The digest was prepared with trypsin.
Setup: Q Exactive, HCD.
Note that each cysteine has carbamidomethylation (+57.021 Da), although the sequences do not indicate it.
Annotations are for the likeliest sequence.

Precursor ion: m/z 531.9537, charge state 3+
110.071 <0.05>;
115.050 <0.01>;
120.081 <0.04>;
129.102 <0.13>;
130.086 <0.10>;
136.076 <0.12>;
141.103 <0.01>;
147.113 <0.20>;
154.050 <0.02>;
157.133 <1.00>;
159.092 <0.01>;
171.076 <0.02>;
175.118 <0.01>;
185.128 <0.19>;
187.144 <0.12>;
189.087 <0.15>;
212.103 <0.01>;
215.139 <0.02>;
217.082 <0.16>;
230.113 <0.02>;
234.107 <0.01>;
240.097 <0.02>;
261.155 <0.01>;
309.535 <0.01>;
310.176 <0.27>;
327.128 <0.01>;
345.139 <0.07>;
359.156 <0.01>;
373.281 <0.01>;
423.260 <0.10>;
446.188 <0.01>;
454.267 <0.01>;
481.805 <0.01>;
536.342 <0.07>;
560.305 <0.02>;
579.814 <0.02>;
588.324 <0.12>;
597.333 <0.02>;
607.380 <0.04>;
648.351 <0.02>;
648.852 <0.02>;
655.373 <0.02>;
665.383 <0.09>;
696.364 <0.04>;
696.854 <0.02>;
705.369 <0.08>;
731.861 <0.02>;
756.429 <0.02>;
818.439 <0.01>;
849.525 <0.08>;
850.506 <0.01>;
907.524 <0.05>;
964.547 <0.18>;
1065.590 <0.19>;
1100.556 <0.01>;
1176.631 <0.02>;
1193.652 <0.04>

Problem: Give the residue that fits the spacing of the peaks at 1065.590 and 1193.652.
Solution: A gap of 128.062 fits glutamine (Q), residue mass 128.059.

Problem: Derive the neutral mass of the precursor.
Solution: 1592.839 Da; that is (m/z − 1.00728) times 3.

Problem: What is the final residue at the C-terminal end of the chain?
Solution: Lysine [K].

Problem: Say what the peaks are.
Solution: 129.102 = y1-H2O, 130.086 = y1-NH3, 136.076 = imm(Y), 147.113 = y1, 157.133 = a2, 185.128 = b2, 189.087 = int(SE-CO), 212.103 = int(QT-H2O), 217.082 = int(SE), 230.113 = int(QT), 310.176 = y2, 327.128 = int(SEQ-H2O), 345.139 = int(SEQ), 359.156 = int(EQT), 423.260 = y3, 446.188 = int(SEQT), 454.267 = y6²⁺, 536.342 = y4, 588.324 = y9-H2O²⁺, 597.333 = y9²⁺, 665.383 = y5, 696.364 = y11-H2O²⁺, 696.854 = y11-NH3²⁺, 705.369 = y11²⁺, 907.524 = y6, 964.547 = y7, 1065.590 = y8, 1176.631 = y9-NH3, 1193.652 = y9

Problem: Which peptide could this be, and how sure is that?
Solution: AISEQTGK(gg)ELLYK
Probability: 99%

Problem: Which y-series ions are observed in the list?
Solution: y1, y2, y3, y4, y5, y6, y7, y8, y9 and y11.

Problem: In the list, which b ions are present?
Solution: b2.

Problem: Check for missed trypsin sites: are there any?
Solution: No missed cleavages.

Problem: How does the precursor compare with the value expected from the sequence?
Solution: Computed m/z 531.9543, giving -1.1 ppm error.